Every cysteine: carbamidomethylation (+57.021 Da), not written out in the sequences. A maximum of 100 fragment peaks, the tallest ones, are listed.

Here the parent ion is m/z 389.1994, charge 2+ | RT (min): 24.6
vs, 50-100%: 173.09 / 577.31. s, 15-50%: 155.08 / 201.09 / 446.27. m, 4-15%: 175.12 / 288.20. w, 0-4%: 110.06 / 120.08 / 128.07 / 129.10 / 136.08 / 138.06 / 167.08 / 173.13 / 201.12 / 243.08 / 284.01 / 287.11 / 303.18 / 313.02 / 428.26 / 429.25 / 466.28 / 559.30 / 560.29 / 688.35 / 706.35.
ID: AEMGTLR - 99%
Molecular formula: C31H56N10O11S
Theoretical neutral mass: 776.3851 Da
Precursor mass error: -1.1 ppm
Explained intensity: 84%
Measured neutral mass: 776.384 Da
Residues the ladder does not order: G4-T5
Interpreted peaks: 173.09 (a2), 175.12 (y1), 201.09 (b2), 288.20 (y2), 428.26 (y4-H2O), 446.27 (y4), 559.30 (y5-H2O), 560.29 (y5-NH3), 577.31 (y5), 688.35 (y6-H2O), 706.35 (y6)

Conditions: Source organism: Homo sapiens. Precursors were fragmented using HCD.